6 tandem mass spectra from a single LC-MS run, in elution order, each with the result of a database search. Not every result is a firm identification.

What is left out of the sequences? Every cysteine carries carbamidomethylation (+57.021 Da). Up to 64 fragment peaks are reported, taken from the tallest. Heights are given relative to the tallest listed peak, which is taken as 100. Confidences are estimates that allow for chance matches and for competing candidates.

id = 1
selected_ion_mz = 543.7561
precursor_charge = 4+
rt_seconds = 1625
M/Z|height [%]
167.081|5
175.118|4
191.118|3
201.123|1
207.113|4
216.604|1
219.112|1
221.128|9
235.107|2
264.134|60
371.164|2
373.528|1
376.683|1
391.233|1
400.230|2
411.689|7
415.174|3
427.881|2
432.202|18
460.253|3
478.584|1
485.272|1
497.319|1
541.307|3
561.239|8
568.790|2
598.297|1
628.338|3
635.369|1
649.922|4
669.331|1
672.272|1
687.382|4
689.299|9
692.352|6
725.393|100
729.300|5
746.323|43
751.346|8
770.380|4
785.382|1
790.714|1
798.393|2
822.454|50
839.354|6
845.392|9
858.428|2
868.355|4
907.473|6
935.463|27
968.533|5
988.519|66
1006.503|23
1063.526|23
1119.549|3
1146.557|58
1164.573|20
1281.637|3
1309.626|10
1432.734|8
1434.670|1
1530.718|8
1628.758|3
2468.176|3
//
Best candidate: RPTHSDGALAGTYVGQEPCR
Est. probability: 90%
Alternatives: none
Modified residues: only the fixed ones
Error: -10.3 ppm
Bond coverage: 11 of 19
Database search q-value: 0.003
Matched peaks:
ion	m/z
b12-H2O	1146.56
y6	746.32
b9	935.46
b10	1006.50
b11	1063.53
b12	1164.57
y3	432.20
b13-H2O	1309.63
y7	845.39
y5	689.30
y4	561.24
b7	751.35
a9	907.47
y6-NH3	729.30
y1	175.12
y3-NH3	415.17
y3++	216.60
y5-NH3	672.27

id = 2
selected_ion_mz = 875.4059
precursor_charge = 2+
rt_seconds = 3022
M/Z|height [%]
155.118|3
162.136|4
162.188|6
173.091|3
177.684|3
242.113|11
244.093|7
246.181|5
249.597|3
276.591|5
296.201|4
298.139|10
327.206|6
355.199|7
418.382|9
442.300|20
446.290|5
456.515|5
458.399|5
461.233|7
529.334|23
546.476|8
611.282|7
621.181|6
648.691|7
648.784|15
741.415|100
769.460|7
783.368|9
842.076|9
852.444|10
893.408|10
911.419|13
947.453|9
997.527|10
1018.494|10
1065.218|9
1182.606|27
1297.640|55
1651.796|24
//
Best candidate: TAS(+79.97)IN(+0.98)GQQQPDSPVVK
Est. probability: 90%
Alternatives: none
Modified residues: phosphorylation on S3 and deamidation on N5
Error: -0.5 ppm
Bond coverage: 8 of 15
Matched peaks:
ion	m/z
y7	741.42
y12	1297.64
y11	1182.61
y5	529.33
y4	442.30
b9-H3PO4	911.42
b3-H3PO4	242.11
y9	997.53
y8-NH3	852.44
b8-H3PO4	783.37
b4-H3PO4	355.20
y2	246.18
b2	173.09

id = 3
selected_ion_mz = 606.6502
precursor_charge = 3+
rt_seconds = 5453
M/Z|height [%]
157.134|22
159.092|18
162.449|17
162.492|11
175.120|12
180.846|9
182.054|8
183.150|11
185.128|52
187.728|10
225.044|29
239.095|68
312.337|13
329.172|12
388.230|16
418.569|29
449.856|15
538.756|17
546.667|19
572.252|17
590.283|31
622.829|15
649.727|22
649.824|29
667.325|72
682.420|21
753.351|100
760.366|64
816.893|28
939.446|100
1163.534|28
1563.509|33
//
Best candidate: LALWAVSHSVYSDNVR isolated at M+1
Est. probability: 99%
Alternatives: none
Modified residues: none
Bond coverage: 10 of 15
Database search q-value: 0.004
Matched peaks:
ion	m/z
y6	753.35
y8	939.45
y12++	667.33
y13++	760.37
b2	185.13
y5	590.28
y10	1163.53
a2	157.13
immonium W	159.09
y9++	538.76
y3	388.23
y1	175.12

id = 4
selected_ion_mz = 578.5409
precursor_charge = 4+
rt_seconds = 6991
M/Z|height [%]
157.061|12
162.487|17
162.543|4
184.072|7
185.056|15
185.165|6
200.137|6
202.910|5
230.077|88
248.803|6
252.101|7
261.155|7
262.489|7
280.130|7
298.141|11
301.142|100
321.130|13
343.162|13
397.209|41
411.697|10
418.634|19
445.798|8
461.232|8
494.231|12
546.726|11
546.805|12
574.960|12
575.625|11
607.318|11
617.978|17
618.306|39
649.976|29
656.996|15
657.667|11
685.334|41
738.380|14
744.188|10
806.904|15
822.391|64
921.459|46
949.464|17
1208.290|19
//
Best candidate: NN(+0.98)LVEQHIQDVVVHYNFNK
Est. probability: 60%
Alternatives: N(+0.98)NLVEQHIQDVVVHYNFNK, 35%
The doubt is over which residue is modified.
Matched peaks for the first candidate:
ion	m/z
b2	230.08
y6	822.39
y7	921.46
y5	685.33
b8	949.46
y16+++	657.00
y13++	806.90
y12++	738.38
b3	343.16
internal VEQH	494.23
y6++	411.70
y7++	461.23
y2	261.16

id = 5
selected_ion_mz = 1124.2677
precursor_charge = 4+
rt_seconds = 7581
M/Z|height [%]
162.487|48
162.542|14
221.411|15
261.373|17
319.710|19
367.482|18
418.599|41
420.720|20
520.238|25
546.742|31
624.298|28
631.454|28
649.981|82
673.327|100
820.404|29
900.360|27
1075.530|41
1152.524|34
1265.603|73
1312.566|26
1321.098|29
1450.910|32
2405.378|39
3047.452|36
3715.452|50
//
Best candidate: RLSDSNFMSNLPN(+0.98)GY(+79.97)MSDLQRPDPPQQSPAPVLSPGSQER
Est. probability: 30%
Alternatives: RLSDSNFMSNLPNGYMSDLQRPDPPQQSPAPVLS(+79.97)PGSQER isolated at M+1, 20%; another sequence or form, 50%
Matched peaks for the first candidate:
ion	m/z
b6	673.33
b11	1265.60
b10	1152.52
b7	820.40
b11-H2O++	624.30

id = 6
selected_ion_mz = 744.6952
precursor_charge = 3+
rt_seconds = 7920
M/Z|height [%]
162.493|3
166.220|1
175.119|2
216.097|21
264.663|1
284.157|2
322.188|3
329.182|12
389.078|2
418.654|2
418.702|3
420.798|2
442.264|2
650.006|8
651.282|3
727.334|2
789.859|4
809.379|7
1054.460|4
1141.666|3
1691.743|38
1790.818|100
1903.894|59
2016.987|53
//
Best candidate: no confident match

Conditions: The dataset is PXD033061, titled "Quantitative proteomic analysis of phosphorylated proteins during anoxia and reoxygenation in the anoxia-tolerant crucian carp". The biological source of the sample is Carassius carassius. Brain tissue lysed, acetone-precipitated, reduced, alkylated and trypsin-digested; phosphopeptides enriched on TiO2; nano-LC C18 50 cm, 180 min gradient; Q Exactive data-dependent top-10 HCD, label-free quantitation. Sample details: material: brain; extract: phosphopeptides (TiO2 enrichment). Enzymatic digestion was performed using trypsin. The data come from Q Exactive.